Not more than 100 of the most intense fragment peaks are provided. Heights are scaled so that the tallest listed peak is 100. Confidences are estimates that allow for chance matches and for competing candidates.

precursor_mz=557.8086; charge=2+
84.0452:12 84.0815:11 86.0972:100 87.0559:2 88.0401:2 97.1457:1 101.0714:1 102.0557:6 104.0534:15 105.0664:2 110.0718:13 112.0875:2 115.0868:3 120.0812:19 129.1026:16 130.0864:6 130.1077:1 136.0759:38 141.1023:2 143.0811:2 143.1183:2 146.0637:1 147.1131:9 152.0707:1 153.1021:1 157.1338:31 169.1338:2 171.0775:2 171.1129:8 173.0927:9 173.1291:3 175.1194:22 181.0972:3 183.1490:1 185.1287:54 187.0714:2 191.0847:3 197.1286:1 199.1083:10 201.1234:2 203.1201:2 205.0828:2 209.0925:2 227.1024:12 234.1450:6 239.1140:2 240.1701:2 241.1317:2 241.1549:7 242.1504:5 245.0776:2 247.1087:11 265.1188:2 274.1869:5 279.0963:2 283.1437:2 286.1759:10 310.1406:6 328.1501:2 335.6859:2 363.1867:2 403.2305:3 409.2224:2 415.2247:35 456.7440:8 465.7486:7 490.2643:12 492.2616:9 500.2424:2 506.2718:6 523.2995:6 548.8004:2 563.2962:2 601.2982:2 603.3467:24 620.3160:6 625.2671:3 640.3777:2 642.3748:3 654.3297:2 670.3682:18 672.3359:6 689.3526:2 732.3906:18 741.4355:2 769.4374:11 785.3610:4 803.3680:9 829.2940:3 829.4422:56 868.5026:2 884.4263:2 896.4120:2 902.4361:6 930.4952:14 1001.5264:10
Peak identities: immonium L/I at 86.0972, y7 at 829.4422, b2 at 185.1287, y7++ at 415.2247, a2 at 157.1338, y5 at 603.3467, y1 at 175.1194, y6 at 732.3906, y8 at 930.4952, immonium E-H2O at 84.0452, PE internal at 227.1024, y4 at 490.2643, b3 at 286.1759, TP internal at 199.1083, y9 at 1001.5264, y9-H2O++ at 492.2616, AT internal at 173.0927, y8-H2O++ at 456.7440, TP-CO internal at 171.1129, y8++ at 465.7486, TPE-H2O internal at 310.1406, immonium E at 102.0557, TP-H2O internal at 181.0972, LS-CO internal at 173.1291, y3 at 403.2305, LS internal at 201.1234, immonium R-NH3 at 112.0875, TPE internal at 328.1501, precursor-H2O++ at 548.8004, PE-H2O internal at 209.0925
Match: IATPELSVER - 99%
Modified residues: none
Formula: C48H83N13O17
Calculated mass: 1113.6030 Da
Error: -0.3 ppm
Intensity explained: 61%
Backbone bonds with an ion: 8 of 9
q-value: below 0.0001
Protein's organism: Paracoccus denitrificans
Apparently also in the isolation window: TRPPAFVVMATHTDK, charge 3, m/z 557.63; its peaks: y1 at 147.1131, y3 at 363.1867, b5 at 523.2995, y5 at 601.2982, b6 at 670.3682, y6 at 672.3359, b7 at 769.4374, y7 at 803.3680, b8 at 868.5026, y8 at 902.4361

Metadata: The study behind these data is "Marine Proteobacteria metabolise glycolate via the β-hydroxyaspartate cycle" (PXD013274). The material is from Paracoccus denitrificans PD1222. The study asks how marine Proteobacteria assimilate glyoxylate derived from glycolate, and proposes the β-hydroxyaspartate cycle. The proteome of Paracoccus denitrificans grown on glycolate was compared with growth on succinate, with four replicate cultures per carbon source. Experimental condition: strain: PD1222; material: cells; time: mid-exponential phase; extract: SDS lysate, tryptic peptides (SP3). Peptides were produced with trypsin as the protease. These spectra were measured on Q Exactive.